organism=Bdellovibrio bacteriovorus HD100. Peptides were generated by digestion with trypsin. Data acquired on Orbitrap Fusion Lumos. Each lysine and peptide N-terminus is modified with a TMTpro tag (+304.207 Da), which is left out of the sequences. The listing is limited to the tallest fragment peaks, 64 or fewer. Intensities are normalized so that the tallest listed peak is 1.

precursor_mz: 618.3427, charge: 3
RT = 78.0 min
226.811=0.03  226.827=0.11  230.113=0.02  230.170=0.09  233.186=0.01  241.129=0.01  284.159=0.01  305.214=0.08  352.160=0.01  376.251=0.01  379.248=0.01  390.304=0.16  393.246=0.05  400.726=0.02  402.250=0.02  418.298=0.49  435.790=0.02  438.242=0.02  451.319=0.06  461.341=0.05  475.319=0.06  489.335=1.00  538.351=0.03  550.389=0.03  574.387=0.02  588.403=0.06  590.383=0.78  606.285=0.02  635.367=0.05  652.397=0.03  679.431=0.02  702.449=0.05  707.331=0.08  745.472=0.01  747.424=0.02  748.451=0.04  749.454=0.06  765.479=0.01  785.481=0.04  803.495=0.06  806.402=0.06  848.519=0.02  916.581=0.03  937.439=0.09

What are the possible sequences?
LGLNTLMVTTNTDR
Posterior probability: 99%

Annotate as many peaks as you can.
418.298 b1 | 390.304 a1 | 937.439 y8 | 305.214 cleaved tag | 707.331 y6 | 588.403 b3 | 803.495 b5 | 806.402 y7 | 475.319 b2 | 702.449 b4 | 785.481 b5-H2O | 916.581 b6 | 606.285 y5

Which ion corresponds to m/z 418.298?
m/z 418.298 is assigned as b1, that is, the first residue (L), charge 1+.

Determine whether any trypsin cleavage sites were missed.
No missed cleavages.

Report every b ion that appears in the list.
b1, b2, b3, b4, b5 and b6.

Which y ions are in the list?
y5, y6, y7 and y8.